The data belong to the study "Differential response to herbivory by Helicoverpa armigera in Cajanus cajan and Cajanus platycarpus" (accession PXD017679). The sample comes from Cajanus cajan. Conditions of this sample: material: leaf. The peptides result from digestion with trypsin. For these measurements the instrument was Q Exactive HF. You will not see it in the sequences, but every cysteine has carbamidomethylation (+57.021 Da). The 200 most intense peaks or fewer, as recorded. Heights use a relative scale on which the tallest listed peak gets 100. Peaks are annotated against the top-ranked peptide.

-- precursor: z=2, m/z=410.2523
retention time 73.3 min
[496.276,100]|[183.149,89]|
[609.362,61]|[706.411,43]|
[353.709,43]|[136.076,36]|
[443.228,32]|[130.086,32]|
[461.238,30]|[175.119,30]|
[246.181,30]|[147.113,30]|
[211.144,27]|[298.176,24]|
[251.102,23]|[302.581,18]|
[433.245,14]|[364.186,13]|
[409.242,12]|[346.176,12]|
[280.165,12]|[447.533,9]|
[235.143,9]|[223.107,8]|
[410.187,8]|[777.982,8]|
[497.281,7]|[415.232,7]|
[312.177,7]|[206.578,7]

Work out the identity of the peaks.
- 130.086: y1-NH3
- 136.076: imm Y
- 147.113: y1
- 183.149: a2
- 211.144: b2
- 223.107: int(SY-CO)
- 246.181: y2
- 251.102: int(SY)
- 280.165: int(PIS-H2O)
- 298.176: int(PIS)
- 346.176: int(ISY-H2O)
- 353.709: y6++
- 364.186: int(ISY)
- 461.238: int(PISY)
- 496.276: y4
- 497.281: y4 isotope
- 609.362: y5
- 706.411: y6

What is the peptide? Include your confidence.
IPISYVK - confident, 99%

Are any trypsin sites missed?
None present.

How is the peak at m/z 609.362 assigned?
m/z 609.362, ion y5, the last 5 residues (ISYVK), charge 1+.

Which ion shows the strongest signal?
That peak, m/z 496.276, is y4: the last 4 residues (SYVK), charge 1+.